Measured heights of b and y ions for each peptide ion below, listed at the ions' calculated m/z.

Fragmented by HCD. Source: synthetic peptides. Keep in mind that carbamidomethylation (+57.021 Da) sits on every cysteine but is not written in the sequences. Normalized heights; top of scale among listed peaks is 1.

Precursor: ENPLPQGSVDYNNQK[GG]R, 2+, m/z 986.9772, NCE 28
    760.366 1.00 <y12(2+)>
    1519.725 0.72 <y12>
    865.434 0.35 <y14(2+)>
    244.093 0.29 <b2>
    341.146 0.23 <b3>
    1294.613 0.14 <y10>
    454.230 0.13 <b4>
    936.465 0.12 <y6>
    1051.492 0.12 <y7>
    1150.560 0.06 <y8>
    773.401 0.05 <y5>
    1237.592 0.05 <y9>
    1422.672 0.04 <y11>
    175.119 0.03 <y1>
    659.358 0.03 <y4>
    816.908 0.03 <y13(2+)>
    922.463 0.03 <b9>
    417.257 0.02 <y2>
    545.315 0.02 <y3>
    711.840 0.01 <y11(2+)>
    823.394 0.01 <b8>
    1632.809 0.01 <y13>

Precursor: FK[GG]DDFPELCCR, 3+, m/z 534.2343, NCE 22
    417.683 1.00 <y6(2+)>
    767.336 0.88 <b5>
    608.264 0.55 <y4>
    495.180 0.48 <y3>
    737.307 0.33 <y5>
    834.360 0.22 <y6>
    993.431 0.22 <b7>
    432.698 0.18 <b6(2+)>
    304.636 0.14 <y4(2+)>
    497.219 0.14 <b7(2+)>
    620.267 0.10 <b4>
    335.150 0.06 <y2>
    553.761 0.05 <b8(2+)>
    248.094 0.04 <y3(2+)>
    384.172 0.03 <b5(2+)>
    390.214 0.02 <b2>
    491.218 0.02 <y7(2+)>
    1106.515 0.02 <b8>
    175.119 0.01 <y1>
    727.314 0.01 <y10(2+)>

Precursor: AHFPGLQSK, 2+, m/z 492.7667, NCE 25
    209.103 1.00 <b2>
    629.362 0.98 <y6>
    776.430 0.79 <y7>
    356.172 0.74 <b3>
    457.248 0.23 <y8(2+)>
    234.145 0.06 <y2>
    532.309 0.04 <y5>
    362.203 0.03 <y3>
    623.330 0.03 <b6>
    751.389 0.03 <b7>
    147.113 0.02 <y1>
    838.421 0.01 <b8>

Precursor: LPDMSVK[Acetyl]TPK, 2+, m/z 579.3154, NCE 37
    947.487 1.00 <y8>
    522.773 0.69 <y9(2+)>
    832.460 0.67 <y7>
    244.166 0.65 <y2>
    701.419 0.64 <y6>
    515.319 0.35 <y4>
    345.213 0.31 <y3>
    614.387 0.24 <y5>
    1044.539 0.24 <y9>
    326.171 0.19 <b3>
    147.113 0.14 <y1>
    211.144 0.10 <b2>
    457.212 0.01 <b4>
    544.244 0.01 <b5>

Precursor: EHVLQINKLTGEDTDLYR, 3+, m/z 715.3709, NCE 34
    1069.480 1.00 <y9>
    267.109 0.79 <b2>
    968.432 0.50 <y8>
    175.119 0.46 <y1>
    366.177 0.43 <b3>
    1182.564 0.36 <y10>
    667.341 0.32 <y5>
    451.266 0.29 <y3>
    607.320 0.18 <b5>
    240.134 0.14 <b4(2+)>
    720.404 0.14 <b6>
    782.368 0.14 <y6>
    769.396 0.11 <y13(2+)>
    834.447 0.11 <b7>
    1424.702 0.11 <y12>
    479.261 0.07 <b4>
    566.293 0.07 <y4>
    889.968 0.07 <y15(2+)>
    939.502 0.07 <y16(2+)>

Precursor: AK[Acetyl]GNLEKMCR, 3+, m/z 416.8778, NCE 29
    504.242 1.00 <y8(2+)>
    589.294 0.55 <y9(2+)>
    594.285 0.51 <y4>
    466.190 0.49 <y3>
    723.328 0.40 <y5>
    418.710 0.16 <y6(2+)>
    242.150 0.15 <b2>
    836.412 0.15 <y6>
    335.150 0.14 <y2>
    475.731 0.10 <y7(2+)>
    175.119 0.09 <y1>
    297.646 0.06 <y4(2+)>
    1007.476 0.06 <y8>
    413.214 0.05 <b4>
    526.298 0.05 <b5>
    362.167 0.03 <y5(2+)>
    950.455 0.03 <y7>
    299.171 0.01 <b3>

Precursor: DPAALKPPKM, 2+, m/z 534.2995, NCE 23
    476.786 1.00 <y9(2+)>
    355.161 0.35 <b4>
    459.774 0.31 <b9(2+)>
    472.259 0.28 <y4>
    713.438 0.28 <y6>
    284.124 0.26 <b3>
    468.245 0.23 <b5>
    600.354 0.21 <y5>
    784.475 0.21 <y7>
    213.087 0.11 <b2>
    428.260 0.11 <y8(2+)>
    855.512 0.10 <y8>
    596.340 0.08 <b6>
    150.058 0.05 <y1>
    278.153 0.03 <y2>
    375.206 0.02 <y3>
    918.541 0.02 <b9>

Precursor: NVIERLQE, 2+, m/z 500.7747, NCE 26
    787.431 1.00 <y6>
    214.119 0.29 <b2>
    674.347 0.28 <y5>
    148.060 0.04 <y1>
    327.203 0.04 <b3>
    545.304 0.04 <y4>
    853.489 0.04 <b7>
    394.219 0.03 <y6(2+)>
    725.430 0.03 <b6>
    456.245 0.02 <b4>
    427.248 0.01 <b7(2+)>

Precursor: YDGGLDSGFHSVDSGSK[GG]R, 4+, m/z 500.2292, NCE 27
    746.842 1.00 <y13(2+)>
    689.329 0.47 <y12(2+)>
    279.098 0.31 <b2>
    803.384 0.21 <y14(2+)>
    645.813 0.18 <y11(2+)>
    763.369 0.16 <y6>
    648.342 0.15 <y5>
    543.768 0.14 <y9(2+)>
    504.289 0.13 <y3>
    324.675 0.10 <y5(2+)>
    561.310 0.10 <y4>
    617.302 0.10 <y10(2+)>
    831.895 0.10 <y15(2+)>
    949.470 0.09 <y8>
    175.119 0.06 <y1>
    417.257 0.06 <y2>
    535.925 0.06 <y14(3+)>
    862.438 0.05 <y7>
    459.888 0.04 <y12(3+)>
    554.933 0.04 <y15(3+)>
    573.940 0.04 <y16(3+)>
    336.119 0.03 <b3>
    281.159 0.02 <y4(2+)>
    382.188 0.02 <y6(2+)>
    498.231 0.02 <y13(3+)>

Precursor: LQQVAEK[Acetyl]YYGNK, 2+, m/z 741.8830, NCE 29
    1014.489 1.00 <y8>
    242.150 0.71 <b2>
    1241.616 0.61 <y10>
    1113.557 0.50 <y9>
    370.208 0.45 <b3>
    481.241 0.32 <y4>
    943.452 0.32 <y7>
    644.304 0.30 <y5>
    318.177 0.26 <y3>
    814.409 0.25 <y6>
    469.277 0.08 <b4>
    147.113 0.06 <y1>
    261.156 0.05 <y2>
    507.748 0.04 <y8(2+)>
    540.314 0.02 <b5>
    621.312 0.02 <y10(2+)>
    669.357 0.01 <b6>
    685.341 0.01 <y11(2+)>
    839.462 0.01 <b7>

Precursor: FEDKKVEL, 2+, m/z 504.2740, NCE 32
    731.430 1.00 <y6>
    277.118 0.69 <b2>
    860.472 0.46 <y7>
    747.404 0.43 <b6>
    132.102 0.42 <y1>
    438.727 0.40 <b7(2+)>
    488.308 0.39 <y4>
    616.403 0.36 <y5>
    430.740 0.24 <y7(2+)>
    648.335 0.24 <b5>
    392.145 0.18 <b3>
    876.446 0.18 <b7>
    366.219 0.17 <y6(2+)>
    360.213 0.15 <y3>
    520.240 0.11 <b4>
    261.145 0.08 <y2>
    374.205 0.08 <b6(2+)>
    308.705 0.03 <y5(2+)>

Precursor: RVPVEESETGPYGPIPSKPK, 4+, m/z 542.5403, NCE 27
    542.313 1.00 <y10(2+)>
    556.345 0.46 <y5>
    621.348 0.41 <y12(2+)>
    452.298 0.34 <b4>
    581.341 0.33 <b5>
    729.385 0.28 <y14(2+)>
    570.824 0.26 <y11(2+)>
    710.383 0.21 <b6>
    793.907 0.15 <y15(2+)>
    256.177 0.14 <b2>
    685.869 0.14 <y13(2+)>
    823.504 0.11 <y8>
    278.676 0.10 <y5(2+)>
    766.482 0.08 <y7>
    177.118 0.07 <b3(2+)>
    244.166 0.07 <y2>
    797.415 0.07 <b7>
    291.174 0.05 <b5(2+)>
    355.695 0.05 <b6(2+)>
    926.458 0.05 <b8>
    701.336 0.04 <b13(2+)>
    858.428 0.04 <y16(2+)>
    399.211 0.03 <b7(2+)>
    412.255 0.03 <y8(2+)>
    514.256 0.03 <b9(2+)>
    986.567 0.03 <y9>
    361.878 0.02 <y10(3+)>
    383.745 0.02 <y7(2+)>
    459.293 0.02 <y4>
    493.787 0.02 <y9(2+)>
    380.885 0.01 <y11(3+)>
    414.568 0.01 <y12(3+)>
    463.733 0.01 <b8(2+)>
    486.593 0.01 <y14(3+)>
    1083.620 0.01 <y10>